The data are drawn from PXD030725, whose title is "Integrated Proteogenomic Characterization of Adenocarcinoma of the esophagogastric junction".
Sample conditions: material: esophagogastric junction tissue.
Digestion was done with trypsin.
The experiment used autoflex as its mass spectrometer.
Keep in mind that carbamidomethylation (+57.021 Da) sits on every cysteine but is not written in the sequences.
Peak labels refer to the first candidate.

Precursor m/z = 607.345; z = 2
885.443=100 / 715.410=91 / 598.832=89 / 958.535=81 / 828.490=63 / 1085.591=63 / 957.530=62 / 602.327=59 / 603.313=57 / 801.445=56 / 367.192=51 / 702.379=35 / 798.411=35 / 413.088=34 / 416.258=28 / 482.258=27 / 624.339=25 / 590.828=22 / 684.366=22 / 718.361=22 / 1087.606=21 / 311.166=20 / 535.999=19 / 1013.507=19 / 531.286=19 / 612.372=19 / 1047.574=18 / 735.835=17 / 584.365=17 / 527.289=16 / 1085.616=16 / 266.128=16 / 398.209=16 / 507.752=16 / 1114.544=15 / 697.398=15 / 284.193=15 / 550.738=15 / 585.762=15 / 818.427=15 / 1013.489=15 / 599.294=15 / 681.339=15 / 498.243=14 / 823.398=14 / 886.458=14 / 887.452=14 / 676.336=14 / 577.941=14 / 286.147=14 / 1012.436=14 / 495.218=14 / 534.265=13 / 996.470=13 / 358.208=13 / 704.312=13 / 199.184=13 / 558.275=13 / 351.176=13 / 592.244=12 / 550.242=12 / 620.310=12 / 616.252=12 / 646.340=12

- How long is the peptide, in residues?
  10 residues in total.

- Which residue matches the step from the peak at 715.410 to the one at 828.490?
  Taking the difference yields 113.080, in agreement with leucine or isoleucine (L/I), residue mass 113.084.

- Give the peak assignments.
  y6 715.410
prec-NH3++ 598.832
y7 828.490
y9 1085.591
y8 957.530
y5 602.327
y3 416.258
b4-NH3 482.258
y4 531.286
b5 612.372
y6-H2O 697.398
y2-NH3 286.147
y6++ 358.208

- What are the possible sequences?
  1. KQELLADIQR (confidence 0.99)
Probably co-isolated: VTQSNFAVGYK (2+), giving y6 684.366, y7 798.411, y8 885.443, y9 1013.507, y10 1114.544